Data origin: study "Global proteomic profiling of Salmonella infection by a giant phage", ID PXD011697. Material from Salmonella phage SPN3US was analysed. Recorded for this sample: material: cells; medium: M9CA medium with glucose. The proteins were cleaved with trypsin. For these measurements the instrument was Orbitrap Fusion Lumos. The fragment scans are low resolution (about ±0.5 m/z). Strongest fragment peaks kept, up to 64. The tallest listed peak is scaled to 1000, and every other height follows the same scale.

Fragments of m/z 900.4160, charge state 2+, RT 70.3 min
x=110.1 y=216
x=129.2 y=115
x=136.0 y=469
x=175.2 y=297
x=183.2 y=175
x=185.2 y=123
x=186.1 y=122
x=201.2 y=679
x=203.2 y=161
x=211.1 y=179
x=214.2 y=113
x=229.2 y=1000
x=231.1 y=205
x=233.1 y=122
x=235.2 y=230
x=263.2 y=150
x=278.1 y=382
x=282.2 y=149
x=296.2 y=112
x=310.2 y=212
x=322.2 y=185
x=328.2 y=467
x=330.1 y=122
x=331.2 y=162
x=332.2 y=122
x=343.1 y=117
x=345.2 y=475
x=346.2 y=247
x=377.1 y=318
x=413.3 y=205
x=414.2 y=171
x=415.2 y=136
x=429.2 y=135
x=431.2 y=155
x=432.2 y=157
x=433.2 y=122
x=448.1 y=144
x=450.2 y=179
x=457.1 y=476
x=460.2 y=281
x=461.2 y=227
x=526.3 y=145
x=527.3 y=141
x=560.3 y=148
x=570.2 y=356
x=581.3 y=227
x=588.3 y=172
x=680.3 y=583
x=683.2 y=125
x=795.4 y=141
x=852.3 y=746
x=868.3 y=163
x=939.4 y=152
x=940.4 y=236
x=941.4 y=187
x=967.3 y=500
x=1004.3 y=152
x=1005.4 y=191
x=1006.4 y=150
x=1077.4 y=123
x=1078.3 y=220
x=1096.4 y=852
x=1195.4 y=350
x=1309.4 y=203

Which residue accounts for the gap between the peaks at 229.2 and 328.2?
Peak-to-peak difference 99.0; matches valine (V), residue mass 99.1.

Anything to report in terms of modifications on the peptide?
None.

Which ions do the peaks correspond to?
{"136.0": "immonium Y", "175.2": "y1", "201.2": "a2", "211.1": "b2-H2O", "229.2": "b2", "310.2": "b3-H2O", "322.2": "y2", "328.2": "b3", "432.2": "y3-H2O", "450.2": "y3", "581.3": "y4", "588.3": "b5-NH3", "680.3": "y5", "795.4": "y6", "852.3": "y7", "967.3": "y8", "1005.4": "b9", "1006.4": "b9 13C", "1096.4": "y9", "1195.4": "y10", "1309.4": "y11"}

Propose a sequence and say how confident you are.
EVVYNVEDGDVMQFR, 0.99

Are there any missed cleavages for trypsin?
Zero missed sites.

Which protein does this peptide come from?
Uncharacterized protein (SPN3US_0108, G5DEK1), residues 12 to 26.

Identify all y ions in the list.
y1, y2, y3, y4, y5, y6, y7, y8, y9, y10 and y11.